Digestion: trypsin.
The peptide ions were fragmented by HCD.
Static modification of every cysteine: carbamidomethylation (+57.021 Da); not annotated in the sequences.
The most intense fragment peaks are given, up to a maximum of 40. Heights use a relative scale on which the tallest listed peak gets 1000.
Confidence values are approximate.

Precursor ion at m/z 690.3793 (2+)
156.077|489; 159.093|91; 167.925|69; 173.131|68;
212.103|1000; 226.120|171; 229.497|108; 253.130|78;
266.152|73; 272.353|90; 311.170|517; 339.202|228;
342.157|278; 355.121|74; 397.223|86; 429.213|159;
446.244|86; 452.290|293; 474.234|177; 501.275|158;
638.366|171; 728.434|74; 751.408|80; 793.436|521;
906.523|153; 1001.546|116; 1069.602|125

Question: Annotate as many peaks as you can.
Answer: y1 +H (156.077), y2 +W (342.157), y6 (793.436), y6++ (397.223), y7 +L (906.523), y8 +Y (1069.602), b2 +PN (212.103), b3 +V (311.170), b4 +Y (474.234), internal-PQ (226.120), internal-LPQ (339.202), internal-LPQI (452.290), internal-PQILW (638.366), imm(W) (159.093)

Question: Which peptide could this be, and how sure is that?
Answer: PNVYLPQILWH
Confidence: 0.99
Close rivals: none in contention

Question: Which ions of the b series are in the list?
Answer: b2, b3 and b4.

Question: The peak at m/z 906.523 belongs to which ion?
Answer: Peak m/z 906.523 -> y7: the last 7 residues (LPQILWH), charge 1+.

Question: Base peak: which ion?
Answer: The signal at m/z 212.103 corresponds to b2, namely the first 2 residues (PN), charge 1+.

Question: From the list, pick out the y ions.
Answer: y1, y2, y6, y7 and y8.